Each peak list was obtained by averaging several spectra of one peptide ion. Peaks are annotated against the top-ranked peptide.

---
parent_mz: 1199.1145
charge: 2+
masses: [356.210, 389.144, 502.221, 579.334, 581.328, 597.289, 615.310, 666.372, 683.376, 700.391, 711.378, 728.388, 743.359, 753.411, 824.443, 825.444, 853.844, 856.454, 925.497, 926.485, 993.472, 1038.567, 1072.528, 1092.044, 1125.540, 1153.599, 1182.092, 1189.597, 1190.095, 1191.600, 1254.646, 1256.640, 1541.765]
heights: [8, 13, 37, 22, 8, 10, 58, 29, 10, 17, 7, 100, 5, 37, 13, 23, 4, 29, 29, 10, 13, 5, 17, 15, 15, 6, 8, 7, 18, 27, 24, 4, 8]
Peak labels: 728.388 (b6+), 615.310 (b5+), 502.221 (b4+), 753.411 (y7+), 925.497 (y9+), 856.454 (b7+), 666.372 (y6+), 1254.646 (y12+), 579.334 (y5+), 1190.095 (prec-H2O++), 700.391 (a6+), 1072.528 (b9+), 1125.540 (b10-H2O+), 824.443 (y8+), 389.144 (b3+), 597.289 (b5-H2O+), 926.485 (y9+ 13C), 356.210 (internal-ELL), 1541.765 (y15+), 711.378 (b6-NH3+), 1153.599 (y11+), 1038.567 (y10+)
Call: MQELLLQDTATDITASSFIATK
Confidence in the match: very high
Could also be: -
Monoisotopic mass: 2396.2145 Da | Intensity explained: 80% | Backbone bonds with an ion: 14 of 21 | Residues whose order the peaks leave open: M1-E3, D8-T9, F18-K22

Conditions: Organism(s): Zea mays. Precursor fragmentation: CID.